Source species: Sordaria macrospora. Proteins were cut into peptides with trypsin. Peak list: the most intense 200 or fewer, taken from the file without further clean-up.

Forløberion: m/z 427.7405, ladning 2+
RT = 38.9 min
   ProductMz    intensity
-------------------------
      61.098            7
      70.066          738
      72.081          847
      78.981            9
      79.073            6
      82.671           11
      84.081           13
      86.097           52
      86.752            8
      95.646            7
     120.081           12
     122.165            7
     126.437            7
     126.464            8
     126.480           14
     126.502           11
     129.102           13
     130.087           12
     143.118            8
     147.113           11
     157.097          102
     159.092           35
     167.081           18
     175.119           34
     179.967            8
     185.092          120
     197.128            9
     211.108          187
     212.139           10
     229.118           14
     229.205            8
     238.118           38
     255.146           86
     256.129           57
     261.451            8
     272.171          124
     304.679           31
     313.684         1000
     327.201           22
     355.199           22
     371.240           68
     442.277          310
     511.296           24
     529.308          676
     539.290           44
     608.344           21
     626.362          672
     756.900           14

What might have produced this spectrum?
[Acetyl]-SVPSAVPR
Estimated confidence: 99%

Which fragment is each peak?
* 175.119 = y1 +R
* 272.171 = y2 +P
* 371.240 = y3 +V
* 442.277 = y4 +A
* 529.308 = y5 +S
* 626.362 = y6 +P
* 313.684 = y6^2
* 229.118 = b2 +[Acetyl]-SV
* 255.146 = y2-NH3
* 511.296 = y5-H2O
* 304.679 = y6-H2O^2
* 211.108 = b2-H2O
* 157.097 = PS-CO internal
* 167.081 = PS-H2O internal
* 185.092 = PS internal
* 197.128 = VP internal
* 238.118 = PSA-H2O internal
* 256.129 = PSA internal
* 355.199 = VPSA internal
* 70.066 = immonium P
* 72.081 = immonium V

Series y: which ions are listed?
y1, y2, y3, y4, y5 and y6.

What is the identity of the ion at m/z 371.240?
The ion y3 gives the peak at m/z 371.240; it corresponds to the last 3 residues (VPR), charge 1+.

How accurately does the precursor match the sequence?
+0.8 ppm, based on a calculated m/z of 427.7402.